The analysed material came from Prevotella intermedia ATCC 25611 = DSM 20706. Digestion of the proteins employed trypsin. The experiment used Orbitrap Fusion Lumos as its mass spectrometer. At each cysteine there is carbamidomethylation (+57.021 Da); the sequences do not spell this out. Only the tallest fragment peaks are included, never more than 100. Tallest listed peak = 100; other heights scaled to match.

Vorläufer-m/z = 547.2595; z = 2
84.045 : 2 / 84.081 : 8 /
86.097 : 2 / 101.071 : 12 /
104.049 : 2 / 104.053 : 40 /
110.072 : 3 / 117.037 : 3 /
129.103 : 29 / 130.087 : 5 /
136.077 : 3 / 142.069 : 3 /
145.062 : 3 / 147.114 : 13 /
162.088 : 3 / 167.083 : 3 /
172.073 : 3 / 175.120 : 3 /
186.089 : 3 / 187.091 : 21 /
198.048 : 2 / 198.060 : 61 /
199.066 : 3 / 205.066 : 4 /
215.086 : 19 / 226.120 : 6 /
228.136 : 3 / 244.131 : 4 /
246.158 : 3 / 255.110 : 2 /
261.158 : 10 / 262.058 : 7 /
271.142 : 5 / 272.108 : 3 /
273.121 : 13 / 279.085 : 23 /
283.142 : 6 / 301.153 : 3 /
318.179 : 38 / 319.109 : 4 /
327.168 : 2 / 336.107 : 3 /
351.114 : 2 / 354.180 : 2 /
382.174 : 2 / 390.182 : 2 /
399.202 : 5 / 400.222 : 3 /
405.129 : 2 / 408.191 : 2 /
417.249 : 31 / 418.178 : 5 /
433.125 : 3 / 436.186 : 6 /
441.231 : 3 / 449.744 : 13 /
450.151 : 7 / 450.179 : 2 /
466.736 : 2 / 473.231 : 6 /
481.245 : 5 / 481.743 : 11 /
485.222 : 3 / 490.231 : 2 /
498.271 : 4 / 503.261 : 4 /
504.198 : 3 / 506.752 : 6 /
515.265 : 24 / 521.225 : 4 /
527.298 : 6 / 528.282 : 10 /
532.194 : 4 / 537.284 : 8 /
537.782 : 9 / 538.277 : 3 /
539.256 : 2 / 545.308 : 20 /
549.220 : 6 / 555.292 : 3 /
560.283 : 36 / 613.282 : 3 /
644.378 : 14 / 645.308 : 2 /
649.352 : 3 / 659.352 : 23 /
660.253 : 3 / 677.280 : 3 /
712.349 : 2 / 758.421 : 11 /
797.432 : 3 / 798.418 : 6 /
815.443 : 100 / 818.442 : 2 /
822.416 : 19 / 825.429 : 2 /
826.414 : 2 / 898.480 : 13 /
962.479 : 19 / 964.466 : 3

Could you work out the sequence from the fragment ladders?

Neutral precursor mass: 1092.504 Da, from m/z 547.2595 at charge 2+.

We read the y series from the C-terminus, starting from water plus a proton (19.018):
y1 147.114: +128.096 = K
y2 261.158: +114.044 = N
y3 318.179: +57.021 = G
y4 417.249: +99.070 = V
y5 545.308: +128.059 = Q
y6 644.378: +99.070 = V
y7 758.421: +114.043 = N
y8 815.443: +57.022 = G
y9 962.479: +147.036 = M(+15.99)
Intact peptide (MH+) less the final y ion: 131.03 = M

Series: b; read from: N-terminus; start: a proton (1.007):
b2 279.085: +278.078 = a gap (could be D + Y, or M + M(+15.99), in either order)
b3 336.107: +57.022 = G
b4 450.151: +114.044 = N
b5 549.220: +99.069 = V
b6 677.280: +128.060 = Q

The peptide that matches is MM[Oxidation]GNVQVGNK, with a calculated mass of 1092.506 Da.

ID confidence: confident, 99%
Assignments: 147.114 (y1); 261.158 (y2); 318.179 (y3); 417.249 (y4); 545.308 (y5); 644.378 (y6); 758.421 (y7); 815.443 (y8); 962.479 (y9); 481.743 (y9 2+); 279.085 (b2); 336.107 (b3); 450.151 (b4); 549.220 (b5); 677.280 (b6); 129.103 (y1-H2O); 130.087 (y1-NH3); 244.131 (y2-NH3); 301.153 (y3-NH3); 400.222 (y4-NH3); 528.282 (y5-NH3); 798.418 (y8-NH3); 898.480 (y9-CH4SO); 449.744 (y9-CH4SO 2+); 473.231 (y9-NH3 2+); 215.086 (b2-CH4SO); 272.108 (b3-CH4SO); 433.125 (b4-NH3); 485.222 (b5-CH4SO); 532.194 (b5-NH3); 613.282 (b6-CH4SO); 660.253 (b6-NH3); 712.349 (b7-CH4SO); 521.225 (a5); 515.265 (prec-CH4SO 2+); 172.073 (GN internal); 205.066 (M[Oxidation]G internal); 228.136 (VQ internal); 271.142 (GNV internal); 319.109 (M[Oxidation]GN internal); 399.202 (GNVQ internal); 418.178 (M[Oxidation]GNV internal); 84.045 (imm(Q-NH3)); 84.081 (imm(K-NH3)); 101.071 (imm(Q)); 104.053 (imm(M))